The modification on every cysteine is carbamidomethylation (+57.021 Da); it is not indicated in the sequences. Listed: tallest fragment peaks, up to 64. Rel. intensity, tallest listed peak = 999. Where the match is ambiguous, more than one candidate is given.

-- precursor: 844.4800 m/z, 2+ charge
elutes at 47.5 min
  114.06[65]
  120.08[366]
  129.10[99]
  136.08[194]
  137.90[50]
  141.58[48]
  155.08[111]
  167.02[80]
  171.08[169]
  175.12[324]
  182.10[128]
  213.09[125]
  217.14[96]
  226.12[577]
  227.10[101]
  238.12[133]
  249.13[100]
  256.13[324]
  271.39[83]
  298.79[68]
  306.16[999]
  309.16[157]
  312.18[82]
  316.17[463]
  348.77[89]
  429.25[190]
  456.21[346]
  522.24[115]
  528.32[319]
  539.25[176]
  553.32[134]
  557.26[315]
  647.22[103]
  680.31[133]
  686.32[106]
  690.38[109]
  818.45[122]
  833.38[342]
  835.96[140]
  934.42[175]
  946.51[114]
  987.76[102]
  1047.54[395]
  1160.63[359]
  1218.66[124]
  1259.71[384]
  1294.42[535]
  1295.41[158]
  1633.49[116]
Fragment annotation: 175.12: y1+, 312.18: y2+, 553.32: y4+, 690.38: y5+, 818.45: y6+, 946.51: y7+, 1047.54: y8+, 1160.63: y9+, 1259.71: y10+, 316.17: b3+, 429.25: b4+, 528.32: b5+, 217.14: a2+, 835.96: prec-NH3++, 120.08: immonium F
Best hit: PFAIVITQQHQIHR (99%)
Modifications: none; Molecular formula: C77H122N24O19; Precursor error: +8.1 ppm; Intensity explained: 35%; Cleavages seen: 10 of 13; Organism: Homo sapiens; Precursor neutral mass: 1686.945 Da; Order taken from the database: P1-A3, Q11-I12

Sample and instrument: In terms of species, the sample is from Homo sapiens. The data were collected using HCD fragmentation.